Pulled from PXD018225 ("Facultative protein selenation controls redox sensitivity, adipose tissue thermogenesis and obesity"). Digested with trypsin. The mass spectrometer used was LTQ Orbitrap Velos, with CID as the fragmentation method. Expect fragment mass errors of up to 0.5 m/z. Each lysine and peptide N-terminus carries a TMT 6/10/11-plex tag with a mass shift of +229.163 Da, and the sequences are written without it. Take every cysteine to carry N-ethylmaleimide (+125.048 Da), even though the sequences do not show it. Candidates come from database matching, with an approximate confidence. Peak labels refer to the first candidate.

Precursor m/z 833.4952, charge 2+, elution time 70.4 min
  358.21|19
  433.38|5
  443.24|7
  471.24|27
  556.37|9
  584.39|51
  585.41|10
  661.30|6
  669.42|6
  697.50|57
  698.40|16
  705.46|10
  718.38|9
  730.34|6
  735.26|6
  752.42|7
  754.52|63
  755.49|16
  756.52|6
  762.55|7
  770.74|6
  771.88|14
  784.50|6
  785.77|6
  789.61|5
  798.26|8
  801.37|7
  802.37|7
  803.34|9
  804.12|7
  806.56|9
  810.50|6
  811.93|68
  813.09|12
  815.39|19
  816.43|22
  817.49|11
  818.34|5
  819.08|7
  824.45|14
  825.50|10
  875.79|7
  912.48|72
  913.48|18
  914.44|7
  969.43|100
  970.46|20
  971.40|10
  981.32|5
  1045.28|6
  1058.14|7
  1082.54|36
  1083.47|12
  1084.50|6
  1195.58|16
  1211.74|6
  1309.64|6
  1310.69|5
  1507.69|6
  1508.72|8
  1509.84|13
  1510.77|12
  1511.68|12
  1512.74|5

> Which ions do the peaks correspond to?
y2 433.38, y3 661.30, y4 718.38, y5 815.39, y6 912.48, y7 969.43, y8 1082.54, y9 1195.58, b2 358.21, b3 471.24, b4 584.39, b5 697.50, b6 754.52, a3 443.24, a4 556.37, a5 669.42, precursor-H2O^2 824.45, b4 isotope 585.41, b5 isotope 698.40, b6 isotope 755.49, y6 isotope 913.48, y7 isotope 970.46, y8 isotope 1083.47

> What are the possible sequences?
GALLLGPPGCGK
Confidence: secure, 99%

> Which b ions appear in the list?
b2, b3, b4, b5 and b6.

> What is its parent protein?
Mitochondrial inner membrane m-AAA protease component paraplegin (Spg7, Q3ULF4), residues 344 to 355.

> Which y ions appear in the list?
y2, y3, y4, y5, y6, y7, y8 and y9.

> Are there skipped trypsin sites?
No site was missed.